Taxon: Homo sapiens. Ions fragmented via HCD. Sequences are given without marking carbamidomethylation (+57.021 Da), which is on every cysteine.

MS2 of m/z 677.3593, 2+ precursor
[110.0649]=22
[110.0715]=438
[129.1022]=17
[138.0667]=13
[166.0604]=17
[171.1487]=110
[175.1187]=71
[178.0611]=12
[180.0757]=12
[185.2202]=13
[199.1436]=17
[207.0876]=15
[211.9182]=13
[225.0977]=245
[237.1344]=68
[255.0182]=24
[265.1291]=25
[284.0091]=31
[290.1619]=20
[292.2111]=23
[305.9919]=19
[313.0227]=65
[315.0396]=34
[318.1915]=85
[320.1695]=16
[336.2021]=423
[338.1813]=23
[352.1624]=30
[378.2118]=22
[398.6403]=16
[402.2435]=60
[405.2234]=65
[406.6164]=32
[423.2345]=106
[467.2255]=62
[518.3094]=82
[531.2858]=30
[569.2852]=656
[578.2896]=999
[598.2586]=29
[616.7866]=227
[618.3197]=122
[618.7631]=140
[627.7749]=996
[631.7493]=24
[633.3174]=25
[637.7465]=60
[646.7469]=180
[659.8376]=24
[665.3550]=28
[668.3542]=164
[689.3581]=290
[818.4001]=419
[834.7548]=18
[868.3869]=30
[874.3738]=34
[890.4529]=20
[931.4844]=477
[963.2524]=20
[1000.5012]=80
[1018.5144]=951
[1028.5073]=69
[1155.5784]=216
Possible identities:
* VVHSLEASENIR (confidence 0.99)
Modifications: none; Molecular formula: C57H96N18O20; Precursor mass error: -0.6 ppm; Share of listed intensity explained: 73%; Protein match: Prolyl 4-hydroxylase subunit alpha-3 (P4HA3, Q7Z4N8); Residues: 103-114; Residues whose order the peaks leave open: N10-I11
Peak assignments: y1 175.12 | y3 402.24 | y4 531.29 | y5 618.32 | y6 689.36 | y7 818.40 | y8 931.48 | y9 1018.51 | y10 1155.58 | y10²⁺ 578.29 | b2 199.14 | b3 336.20 | b4 423.23 | b6 665.36 | y9-H2O 1000.50 | y10-H2O²⁺ 569.29 | b3-H2O 318.19 | b4-H2O 405.22 | b5-H2O 518.31 | a2 171.15 | precursor-H2O²⁺ 668.35 | HS-H2O internal 207.09 | HS internal 225.10 | VH internal 237.13 | HSL-H2O internal 320.17 | HSL internal 338.18 | HSLE internal 467.23 | imm(H) 110.07